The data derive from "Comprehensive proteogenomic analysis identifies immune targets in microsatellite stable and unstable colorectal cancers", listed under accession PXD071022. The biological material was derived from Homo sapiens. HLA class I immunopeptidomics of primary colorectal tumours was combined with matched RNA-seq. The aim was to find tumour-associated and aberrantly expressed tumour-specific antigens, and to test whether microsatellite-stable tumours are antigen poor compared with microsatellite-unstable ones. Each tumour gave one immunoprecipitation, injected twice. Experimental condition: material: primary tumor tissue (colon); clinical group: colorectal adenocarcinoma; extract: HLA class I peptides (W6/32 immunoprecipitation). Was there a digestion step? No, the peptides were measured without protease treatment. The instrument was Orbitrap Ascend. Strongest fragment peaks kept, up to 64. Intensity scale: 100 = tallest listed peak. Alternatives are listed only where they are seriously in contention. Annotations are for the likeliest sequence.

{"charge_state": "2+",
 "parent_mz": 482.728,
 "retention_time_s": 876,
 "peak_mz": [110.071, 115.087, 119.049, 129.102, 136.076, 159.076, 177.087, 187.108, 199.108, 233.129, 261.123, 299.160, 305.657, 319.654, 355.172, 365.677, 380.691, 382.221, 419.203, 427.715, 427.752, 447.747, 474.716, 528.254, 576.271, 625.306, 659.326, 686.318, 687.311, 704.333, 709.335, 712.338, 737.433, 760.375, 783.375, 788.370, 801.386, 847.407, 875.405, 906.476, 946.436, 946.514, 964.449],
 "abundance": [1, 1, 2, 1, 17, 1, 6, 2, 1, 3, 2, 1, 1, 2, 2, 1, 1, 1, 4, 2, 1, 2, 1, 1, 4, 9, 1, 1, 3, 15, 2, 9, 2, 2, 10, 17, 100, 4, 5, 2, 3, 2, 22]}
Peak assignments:
  136.076 imm(Y)
  159.076 y2-H2O
  177.087 y2
  233.129 a2
  261.123 b2
  382.221 PQR internal
  528.254 b4-NH3
  576.271 y6
  625.306 PQRGGE internal
  659.326 b6
  686.318 y7-H2O
  687.311 y7-NH3
  704.333 y7
  760.375 a7
  783.375 y8-H2O
  788.370 b7
  801.386 y8
  847.407 a8
  875.405 b8
  964.449 p
ID: YPQRGGESA (99%)
Calculated mass: 963.4410 Da | Protein match: GRB2-associated-binding protein 2 (GAB2, Q9UQC2) | Protein positions: 411-419 | Taxon: Homo sapiens | Residues the ladder does not order: R4-G6